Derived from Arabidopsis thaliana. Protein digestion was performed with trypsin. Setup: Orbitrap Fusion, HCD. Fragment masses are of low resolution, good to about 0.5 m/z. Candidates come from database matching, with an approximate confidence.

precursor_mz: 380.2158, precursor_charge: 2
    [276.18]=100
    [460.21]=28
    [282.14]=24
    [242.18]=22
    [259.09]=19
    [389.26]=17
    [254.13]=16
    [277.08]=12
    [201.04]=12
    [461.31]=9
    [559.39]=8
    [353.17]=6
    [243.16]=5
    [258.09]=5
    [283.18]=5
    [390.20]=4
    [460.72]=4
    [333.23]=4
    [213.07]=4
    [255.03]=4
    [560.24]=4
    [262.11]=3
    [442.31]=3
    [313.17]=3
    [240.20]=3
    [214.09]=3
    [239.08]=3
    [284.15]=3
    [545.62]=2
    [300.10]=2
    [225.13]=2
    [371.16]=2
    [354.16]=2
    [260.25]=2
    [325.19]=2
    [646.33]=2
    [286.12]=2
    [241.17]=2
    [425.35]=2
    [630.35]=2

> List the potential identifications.
EAVAIKE (firm, 99%)

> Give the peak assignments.
276.18  y2
460.21  y4
282.14  b3-H2O
259.09  y2-NH3
389.26  y3
201.04  b2
559.39  y5
353.17  b4-H2O
258.09  y2-H2O
390.20  y3 isotope
560.24  y5 isotope
442.31  y4-H2O
300.10  b3
354.16  b4-H2O isotope

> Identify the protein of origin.
(thale cress) hypothetical protein (AT9943_LOCUS759, A0A5S9TFP6), residues 166 to 172 (not unique: other genes encoding it, 2).

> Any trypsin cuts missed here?
The number of missed sites is 1: after K6.

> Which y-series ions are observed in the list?
y2, y3, y4 and y5.